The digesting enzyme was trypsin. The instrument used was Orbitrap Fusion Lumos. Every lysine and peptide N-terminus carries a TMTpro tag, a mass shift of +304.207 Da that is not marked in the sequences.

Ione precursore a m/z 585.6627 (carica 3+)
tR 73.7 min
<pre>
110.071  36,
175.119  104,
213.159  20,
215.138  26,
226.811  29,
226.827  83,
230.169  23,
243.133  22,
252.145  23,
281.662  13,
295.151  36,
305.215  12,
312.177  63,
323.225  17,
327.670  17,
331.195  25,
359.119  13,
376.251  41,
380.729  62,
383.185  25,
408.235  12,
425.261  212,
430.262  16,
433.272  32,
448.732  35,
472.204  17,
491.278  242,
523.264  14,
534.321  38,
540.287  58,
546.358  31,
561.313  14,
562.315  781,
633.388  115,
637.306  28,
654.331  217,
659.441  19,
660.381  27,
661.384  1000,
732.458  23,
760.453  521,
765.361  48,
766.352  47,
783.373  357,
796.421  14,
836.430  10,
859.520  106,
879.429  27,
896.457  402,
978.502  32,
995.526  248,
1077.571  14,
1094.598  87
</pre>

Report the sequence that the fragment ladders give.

For precursor m/z 585.6627 and charge 3+: neutral mass 1753.966 Da.

With water plus a proton (19.018) as the starting point, the y ladder from the C-terminus reads:
y1 175.119: +156.101 = R
y2 312.177: +137.058 = H
y3 425.261: +113.084 = L/I
y4 540.287: +115.026 = D
y5 654.331: +114.044 = N
y6 783.373: +129.042 = E
y7 896.457: +113.084 = L/I
y8 995.526: +99.069 = V
y9 1094.598: +99.072 = V
The gap from the last y ion to the whole peptide (MH+) is 660.38, which corresponds to a gap that this step does not resolve

b ladder, starting at 1.007 for a proton, read from the N-terminus:
b1 376.251: +375.244 = A with the terminal +304.21
b2 491.278: +115.027 = D
b3 562.315: +71.037 = A
b4 661.384: +99.069 = V
b5 760.453: +99.069 = V
b6 859.520: +99.067 = V

So the match is ADAVVVLENDLHR, and its mass works out to 1753.965 Da. Note that the steps do not separate L from I.

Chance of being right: 0.99
Annotation:
661.384: b4
562.315: b3
760.453: b5
896.457: y7
783.373: y6
995.526: y8
491.278: b2
654.331: y5
425.261: y3
633.388: a4
859.520: b6
175.119: y1
1094.598: y9
312.177: y2
540.287: y4
765.361: y6-H2O
766.352: y6-NH3
376.251: b1
534.321: a3
295.151: y2-NH3
110.071: immonium H
448.732: y7++
978.502: y8-NH3
637.306: y5-NH3
879.429: y7-NH3
215.138: internal LE-CO
383.185: y6-H2O++
732.458: a5
243.133: internal LE
213.159: internal VL
472.204: internal LEND
327.670: y5++
523.264: y4-NH3
1077.571: y9-NH3
359.119: internal END
408.235: y3-NH3
305.215: intact tag